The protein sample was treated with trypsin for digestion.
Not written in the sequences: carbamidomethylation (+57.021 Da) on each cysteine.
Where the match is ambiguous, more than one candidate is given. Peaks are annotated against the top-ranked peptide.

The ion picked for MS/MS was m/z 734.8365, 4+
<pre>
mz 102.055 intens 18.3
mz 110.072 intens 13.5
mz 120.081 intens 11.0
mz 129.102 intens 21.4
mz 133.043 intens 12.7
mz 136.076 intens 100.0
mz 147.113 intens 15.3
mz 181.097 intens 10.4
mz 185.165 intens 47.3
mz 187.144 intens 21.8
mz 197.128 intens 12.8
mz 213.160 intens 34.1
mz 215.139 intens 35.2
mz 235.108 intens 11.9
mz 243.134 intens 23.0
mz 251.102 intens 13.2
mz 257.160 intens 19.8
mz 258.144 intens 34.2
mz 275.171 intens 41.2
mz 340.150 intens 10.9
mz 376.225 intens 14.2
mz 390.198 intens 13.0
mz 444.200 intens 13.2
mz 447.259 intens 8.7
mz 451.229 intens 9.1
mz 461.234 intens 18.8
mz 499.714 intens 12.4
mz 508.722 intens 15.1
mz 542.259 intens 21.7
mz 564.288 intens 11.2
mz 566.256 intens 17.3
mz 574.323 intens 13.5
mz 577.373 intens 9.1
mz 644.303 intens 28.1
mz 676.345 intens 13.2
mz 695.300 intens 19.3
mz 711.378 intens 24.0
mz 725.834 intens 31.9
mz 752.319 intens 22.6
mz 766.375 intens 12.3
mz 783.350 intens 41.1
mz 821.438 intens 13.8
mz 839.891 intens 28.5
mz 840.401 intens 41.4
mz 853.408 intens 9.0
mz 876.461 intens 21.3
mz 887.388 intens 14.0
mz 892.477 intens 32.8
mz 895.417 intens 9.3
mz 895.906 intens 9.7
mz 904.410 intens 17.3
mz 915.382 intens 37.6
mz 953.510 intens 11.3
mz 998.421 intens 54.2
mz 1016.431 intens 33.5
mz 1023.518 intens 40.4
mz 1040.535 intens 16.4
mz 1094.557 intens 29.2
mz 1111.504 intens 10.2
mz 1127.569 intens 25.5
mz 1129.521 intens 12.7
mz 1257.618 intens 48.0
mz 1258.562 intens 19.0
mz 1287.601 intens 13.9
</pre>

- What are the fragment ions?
  m/z 147.113: y1
m/z 275.171: y2
m/z 390.198: y3
m/z 461.234: y4
m/z 574.323: y5
m/z 711.378: y6
m/z 953.510: y8
m/z 1040.535: y9
m/z 1127.569: y10
m/z 564.288: y10++
m/z 1287.601: y11
m/z 644.303: y11++
m/z 725.834: y12++
m/z 783.350: y13++
m/z 839.891: y14++
m/z 904.410: y15++
m/z 451.229: b4
m/z 566.256: b5
m/z 695.300: b6
m/z 752.319: b7
m/z 915.382: b8
m/z 1016.431: b9
m/z 508.722: b9++
m/z 1129.521: b10
m/z 1258.562: b11
m/z 129.102: y1-H2O
m/z 257.160: y2-H2O
m/z 258.144: y2-NH3
m/z 1023.518: y9-NH3
m/z 895.906: y15-NH3++
m/z 998.421: b9-H2O
m/z 499.714: b9-H2O++
m/z 1111.504: b10-H2O
m/z 887.388: a8
m/z 187.144: internal TL-CO
m/z 197.128: internal TL-H2O
m/z 215.139: internal TL
m/z 243.134: internal EL
m/z 102.055: Imm-E
m/z 110.072: Imm-H
m/z 133.043: Imm-C(cam)
m/z 136.076: Imm-Y

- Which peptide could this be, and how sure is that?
  * AELHDEGYTLELDYCSSLEHLADQK	high
Probable co-eluting peptide: VIYAMAEDGLLFK (2+), giving b2 213.160, b3 376.225, b4 447.259, y5 577.373, y7 821.438, y8 892.477, y10 1094.557, y11 1257.618